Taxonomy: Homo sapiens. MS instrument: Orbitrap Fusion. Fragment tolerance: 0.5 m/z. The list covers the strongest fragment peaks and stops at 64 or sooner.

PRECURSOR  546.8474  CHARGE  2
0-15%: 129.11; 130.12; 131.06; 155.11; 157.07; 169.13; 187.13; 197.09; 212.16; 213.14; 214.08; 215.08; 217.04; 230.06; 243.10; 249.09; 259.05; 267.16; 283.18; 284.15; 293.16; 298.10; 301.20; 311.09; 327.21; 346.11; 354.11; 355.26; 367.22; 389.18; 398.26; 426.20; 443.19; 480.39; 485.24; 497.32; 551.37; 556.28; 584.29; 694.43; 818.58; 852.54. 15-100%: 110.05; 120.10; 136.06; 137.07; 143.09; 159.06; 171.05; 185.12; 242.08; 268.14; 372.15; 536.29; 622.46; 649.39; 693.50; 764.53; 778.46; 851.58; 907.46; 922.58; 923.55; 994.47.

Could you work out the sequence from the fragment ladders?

Precursor: m/z 546.8474; charge: 2+; neutral mass: 1091.680 Da.

For the y series, read from the C-terminus and start from water plus a proton (19.018):
y ion 155.11: +136.09 = a gap, left open
y ion 268.14: +113.03 = L/I
y ion 367.22: +99.08 = V
y ion 480.39: +113.17 = L/I
y ion 551.37: +70.98 = A
y ion 622.46: +71.09 = A
y ion 693.50: +71.04 = A
y ion 764.53: +71.03 = A
y ion 851.58: +87.05 = S
y ion 922.58: +71.00 = A
Final y -> MH+: 170.11 = a gap consistent with A + V, or G + L/I

b series, reading in from the N-terminus, initial value a proton (1.007):
b2 171.05: +170.04 = a gap consistent with A + V, or G + L/I
b3 242.08: +71.03 = A

Sequence with mass gaps: (170.04 Da)ASAAAALVL(136.09 Da). Leu and Ile weigh the same, so both are written L.

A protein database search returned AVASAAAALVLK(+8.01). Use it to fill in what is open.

170.04: AV, 170.106 by calculation
136.09: K(+8.01), 136.109 by calculation
Whole peptide: calculated 1091.679 Da, measured 1091.680.

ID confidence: firm, 99%
Peak assignments: 137.07 -> y1-H2O, 143.09 -> a2, 155.11 -> y1, 171.05 -> b2, 214.08 -> a3, 242.08 -> b3, 268.14 -> y2, 301.20 -> a4, 311.09 -> b4-H2O, 367.22 -> y3, 372.15 -> a5, 426.20 -> y9²⁺, 443.19 -> a6, 480.39 -> y4, 551.37 -> y5, 622.46 -> y6, 693.50 -> y7, 694.43 -> y7 isotope, 764.53 -> y8, 851.58 -> y9, 852.54 -> y9 isotope, 922.58 -> y10, 923.55 -> y10 isotope